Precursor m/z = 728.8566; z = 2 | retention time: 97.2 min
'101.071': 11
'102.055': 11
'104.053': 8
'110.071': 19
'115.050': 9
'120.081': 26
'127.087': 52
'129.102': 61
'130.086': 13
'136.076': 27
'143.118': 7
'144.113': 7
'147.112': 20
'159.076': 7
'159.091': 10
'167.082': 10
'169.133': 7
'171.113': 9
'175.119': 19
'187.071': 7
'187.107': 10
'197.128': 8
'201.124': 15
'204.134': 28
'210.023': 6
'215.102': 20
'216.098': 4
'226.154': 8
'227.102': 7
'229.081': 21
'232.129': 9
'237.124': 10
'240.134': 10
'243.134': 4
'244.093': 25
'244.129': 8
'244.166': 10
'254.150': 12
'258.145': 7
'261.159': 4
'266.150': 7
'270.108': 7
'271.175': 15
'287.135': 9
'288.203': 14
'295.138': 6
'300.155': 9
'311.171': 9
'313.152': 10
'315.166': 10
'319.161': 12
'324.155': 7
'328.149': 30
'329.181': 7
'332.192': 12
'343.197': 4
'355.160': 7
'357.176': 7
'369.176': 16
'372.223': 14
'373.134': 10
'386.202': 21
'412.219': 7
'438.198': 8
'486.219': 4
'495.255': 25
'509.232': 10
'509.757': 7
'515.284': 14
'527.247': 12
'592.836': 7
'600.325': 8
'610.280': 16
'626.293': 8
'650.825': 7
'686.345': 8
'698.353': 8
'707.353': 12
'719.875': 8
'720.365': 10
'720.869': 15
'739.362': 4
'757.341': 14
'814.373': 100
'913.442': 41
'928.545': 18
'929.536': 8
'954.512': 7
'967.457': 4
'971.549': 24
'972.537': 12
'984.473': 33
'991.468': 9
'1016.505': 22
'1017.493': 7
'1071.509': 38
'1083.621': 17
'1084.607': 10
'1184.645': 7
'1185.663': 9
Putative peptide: (+43.01)-VDKSAVGFDYQGK
Assignment confidence: 90%
Lower-ranked matches: VDK(+43.01)SAVGFDYQGK (confidence 10%)
Chemical formula: C64H97N17O22
Matched intensity: 40%
Protein's organism: Homo sapiens
Residues the ladder does not order: V1-K3
Marked peaks (best match):
| m/z | ion |
|---|---|
| 101.071 | imm Q |
| 120.081 | imm F |
| 129.102 | y1-H2O |
| 130.086 | y1-NH3 |
| 136.076 | imm Y |
| 147.112 | y1 |
| 187.107 | y2-NH3 |
| 204.134 | y2 |
| 240.134 | internal-SAV-H2O |
| 258.145 | internal-SAV |
| 315.166 | y3-NH3 |
| 332.192 | y3 |
| 369.176 | b3-NH3 |
| 386.202 | b3 |
| 495.255 | y4 |
| 527.247 | b5-NH3 |
| 610.280 | y5 |
| 757.341 | y6 |
| 814.373 | y7 |
| 913.442 | y8 |
| 967.457 | y9-NH3 |
| 984.473 | y9 |
| 1071.509 | y10 |

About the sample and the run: Sample species: Homo sapiens. The sample: strain: LoVo. Peptides were produced with trypsin as the protease. The fragmentation method was HCD.